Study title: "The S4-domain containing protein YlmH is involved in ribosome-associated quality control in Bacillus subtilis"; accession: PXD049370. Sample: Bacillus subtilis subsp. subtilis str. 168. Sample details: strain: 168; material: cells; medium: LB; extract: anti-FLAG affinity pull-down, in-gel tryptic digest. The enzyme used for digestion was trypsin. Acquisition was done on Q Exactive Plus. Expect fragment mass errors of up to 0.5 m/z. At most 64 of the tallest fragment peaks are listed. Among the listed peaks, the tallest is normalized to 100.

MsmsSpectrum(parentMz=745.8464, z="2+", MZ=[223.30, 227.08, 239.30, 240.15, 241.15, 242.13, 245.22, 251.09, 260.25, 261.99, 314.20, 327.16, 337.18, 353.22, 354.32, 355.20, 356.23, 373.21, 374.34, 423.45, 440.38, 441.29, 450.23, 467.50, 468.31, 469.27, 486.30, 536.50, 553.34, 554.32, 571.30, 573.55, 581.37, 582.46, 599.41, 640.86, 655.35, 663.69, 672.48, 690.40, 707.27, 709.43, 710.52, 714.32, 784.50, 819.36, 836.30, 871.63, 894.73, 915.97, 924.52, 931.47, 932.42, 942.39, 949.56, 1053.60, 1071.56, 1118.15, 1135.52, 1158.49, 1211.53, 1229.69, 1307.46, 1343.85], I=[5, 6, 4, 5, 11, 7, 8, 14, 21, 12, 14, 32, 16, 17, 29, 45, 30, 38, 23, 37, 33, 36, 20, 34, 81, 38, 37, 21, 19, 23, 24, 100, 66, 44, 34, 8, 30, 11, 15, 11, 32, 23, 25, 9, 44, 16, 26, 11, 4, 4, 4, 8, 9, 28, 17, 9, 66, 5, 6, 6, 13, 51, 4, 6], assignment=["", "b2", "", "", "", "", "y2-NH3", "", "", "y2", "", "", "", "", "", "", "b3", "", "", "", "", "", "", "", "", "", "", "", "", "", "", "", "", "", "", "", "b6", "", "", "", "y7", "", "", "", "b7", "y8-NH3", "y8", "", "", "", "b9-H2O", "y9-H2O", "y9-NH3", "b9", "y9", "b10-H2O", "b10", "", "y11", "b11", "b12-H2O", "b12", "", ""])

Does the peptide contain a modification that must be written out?
Modifications to report: none.

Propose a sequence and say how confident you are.
ILEGEIESAESANE (almost certain, 99%)

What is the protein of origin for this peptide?
Repressor Rok (rok, O34857), residues 178 to 191.

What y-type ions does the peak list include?
y2, y7, y8, y9 and y11.

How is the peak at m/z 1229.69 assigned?
The peak at m/z 1229.69 comes from b12, that is, the first 12 residues (ILEGEIESAESA), charge 1+.